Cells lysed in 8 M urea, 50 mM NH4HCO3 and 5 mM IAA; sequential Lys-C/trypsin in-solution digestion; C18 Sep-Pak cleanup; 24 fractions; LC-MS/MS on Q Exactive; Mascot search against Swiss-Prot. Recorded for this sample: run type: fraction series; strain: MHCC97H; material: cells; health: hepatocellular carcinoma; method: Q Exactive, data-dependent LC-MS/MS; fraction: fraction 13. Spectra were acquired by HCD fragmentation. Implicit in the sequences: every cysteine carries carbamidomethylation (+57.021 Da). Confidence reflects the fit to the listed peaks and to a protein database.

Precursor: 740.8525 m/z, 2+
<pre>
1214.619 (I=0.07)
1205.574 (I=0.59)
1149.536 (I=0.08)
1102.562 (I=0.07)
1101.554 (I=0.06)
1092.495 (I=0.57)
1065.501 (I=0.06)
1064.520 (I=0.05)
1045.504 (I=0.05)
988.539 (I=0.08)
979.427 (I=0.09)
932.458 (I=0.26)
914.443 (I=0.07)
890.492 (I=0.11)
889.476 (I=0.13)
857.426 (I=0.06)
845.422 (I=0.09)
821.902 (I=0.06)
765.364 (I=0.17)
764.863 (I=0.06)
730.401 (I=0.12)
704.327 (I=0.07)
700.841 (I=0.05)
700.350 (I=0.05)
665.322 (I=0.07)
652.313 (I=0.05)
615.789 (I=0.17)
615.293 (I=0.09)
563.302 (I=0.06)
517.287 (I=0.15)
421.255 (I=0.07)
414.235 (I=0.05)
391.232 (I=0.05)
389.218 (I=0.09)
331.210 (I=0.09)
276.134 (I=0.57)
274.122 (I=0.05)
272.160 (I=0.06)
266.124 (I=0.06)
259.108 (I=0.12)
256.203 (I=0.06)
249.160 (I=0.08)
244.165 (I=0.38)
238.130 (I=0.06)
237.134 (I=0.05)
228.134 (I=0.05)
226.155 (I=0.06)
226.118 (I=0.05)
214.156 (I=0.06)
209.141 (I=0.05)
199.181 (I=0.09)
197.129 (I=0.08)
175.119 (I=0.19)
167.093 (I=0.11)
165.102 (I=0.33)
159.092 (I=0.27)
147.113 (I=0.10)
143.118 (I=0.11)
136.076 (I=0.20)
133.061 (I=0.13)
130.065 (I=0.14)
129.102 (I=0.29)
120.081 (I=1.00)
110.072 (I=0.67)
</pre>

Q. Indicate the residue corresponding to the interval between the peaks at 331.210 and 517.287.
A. A difference of 186.077 is observed; it matches tryptophan (W), residue mass 186.079.

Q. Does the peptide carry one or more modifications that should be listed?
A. No.

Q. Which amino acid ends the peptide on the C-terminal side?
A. Arginine (R).

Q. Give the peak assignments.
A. immonium F (120.081) | immonium W (159.092) | y1 (175.119) | b2-NH3 (259.108) | int. LC (274.122) | b2 (276.134) | y3 (331.210) | b3 (389.218) | y4 (517.287) | y6 (730.401) | y7 (845.422) | y8-H2O (914.443) | y8 (932.458) | y9 (1092.495) | y10 (1205.574)

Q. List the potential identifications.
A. FQLCSDNVWGVR [very strong, 99%]

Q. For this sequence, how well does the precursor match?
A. The calculated m/z equals 740.8537; accordingly, the error equals -1.6 ppm.

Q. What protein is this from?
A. Serine/threonine-protein phosphatase 4 regulatory subunit 1 (PPP4R1, Q8TF05), residues 258 to 269.